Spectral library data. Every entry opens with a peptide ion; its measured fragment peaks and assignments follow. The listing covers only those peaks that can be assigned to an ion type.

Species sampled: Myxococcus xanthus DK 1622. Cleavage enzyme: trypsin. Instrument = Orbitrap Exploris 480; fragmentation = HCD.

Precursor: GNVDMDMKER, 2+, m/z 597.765
254.1151 5 b(3)-NH3
271.1407 12 b(3)
304.1612 12 y(2)
369.1417 6 b(4)-NH3
386.1661 7 b(4)
405.1869 15 y(6)++
432.2570 9 y(3)
462.6996 19 y(7)++
512.2341 33 y(8)++
563.2979 25 y(4)
569.2538 8 y(9)++
588.7641 5 parent-H2O++
589.2543 17 parent-NH3++
632.2412 3 b(6)
661.3008 3 y(5)-NH3
678.3238 36 y(5)
791.3612 2 y(6)-H2O
809.3650 44 y(6)
906.3813 8 y(7)-H2O
907.3627 6 y(7)-NH3
924.3927 100 y(7)
1023.4604 23 y(8)
Conf.: 99%

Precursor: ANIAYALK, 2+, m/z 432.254
260.1971 28 y(2)
271.1777 4 a(3)
282.1443 9 b(3)-NH3
299.1718 13 b(3)
306.1451 28 internal AYA
331.2356 23 y(3)
348.1907 10 internal IAY
353.1823 5 b(4)-NH3
419.2299 15 internal IAYA
423.7369 3 parent-NH3++
494.2974 63 y(4)
565.3345 100 y(5)
678.4194 62 y(6)
775.4368 9 y(7)-NH3
792.4587 11 y(7)
Conf.: 99%

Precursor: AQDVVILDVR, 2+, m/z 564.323
257.1626 3 y(2)-NH3
274.1877 66 y(2)
298.1034 11 b(3)-NH3
314.1690 4 internal DVV
315.1300 53 b(3)
386.2040 13 a(4)
389.2149 7 y(3)
397.1720 4 b(4)-NH3
414.1996 14 b(4)
427.2577 3 internal DVVI
485.2744 4 y(4)-NH3
502.2988 15 y(4)
513.2656 4 b(5)
519.7999 5 y(9)-H2O++
615.3849 44 y(5)
714.4516 77 y(6)
813.5213 28 y(7)
928.5477 100 y(8)
Conf.: 99%